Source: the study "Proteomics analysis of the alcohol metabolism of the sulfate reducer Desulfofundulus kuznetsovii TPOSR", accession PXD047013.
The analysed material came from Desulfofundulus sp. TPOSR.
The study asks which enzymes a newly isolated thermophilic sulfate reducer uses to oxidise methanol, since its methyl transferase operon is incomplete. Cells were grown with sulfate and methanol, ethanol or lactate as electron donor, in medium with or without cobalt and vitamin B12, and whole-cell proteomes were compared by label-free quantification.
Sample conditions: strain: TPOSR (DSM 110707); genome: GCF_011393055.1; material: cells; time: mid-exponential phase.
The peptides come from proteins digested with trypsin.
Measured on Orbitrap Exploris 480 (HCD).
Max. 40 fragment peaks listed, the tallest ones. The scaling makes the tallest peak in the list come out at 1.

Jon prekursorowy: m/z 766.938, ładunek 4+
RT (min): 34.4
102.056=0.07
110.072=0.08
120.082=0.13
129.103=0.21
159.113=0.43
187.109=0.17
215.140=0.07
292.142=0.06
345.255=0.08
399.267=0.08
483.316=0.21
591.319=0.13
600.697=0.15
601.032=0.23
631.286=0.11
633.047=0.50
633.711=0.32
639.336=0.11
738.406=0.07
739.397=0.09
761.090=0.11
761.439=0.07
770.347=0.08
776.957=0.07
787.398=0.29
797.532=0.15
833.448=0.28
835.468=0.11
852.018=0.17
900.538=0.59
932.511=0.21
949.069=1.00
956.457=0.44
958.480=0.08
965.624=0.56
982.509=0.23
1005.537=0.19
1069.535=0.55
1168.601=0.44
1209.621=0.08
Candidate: SVGYSHPVEIVPPPGLEIEVPAPNKIVVK
Posterior probability: 0.90
Formula: C143H230N34O40 | From protein: Large ribosomal subunit protein uL6 (rplF, A0A1M6G997) | Precursor neutral mass: 3063.723 Da | Cleavage: one end was not made by the enzyme
Fragment matches: 102.056: E immonium; 110.072: H immonium; 129.103: y1-H2O; 159.113: a2; 187.109: b2; 345.255: y3; 399.267: y7++; 483.316: y9++; 591.319: PPPGLE internal; 600.697: y17+++; 601.032: y17+++ iso1; 631.286: b6; 633.047: y18+++; 639.336: PGLEIE internal; 797.532: y7; 852.018: y16++; 900.538: y17++; 949.069: y18++; 956.457: b9; 965.624: y9; 1069.535: b10; 1168.601: b11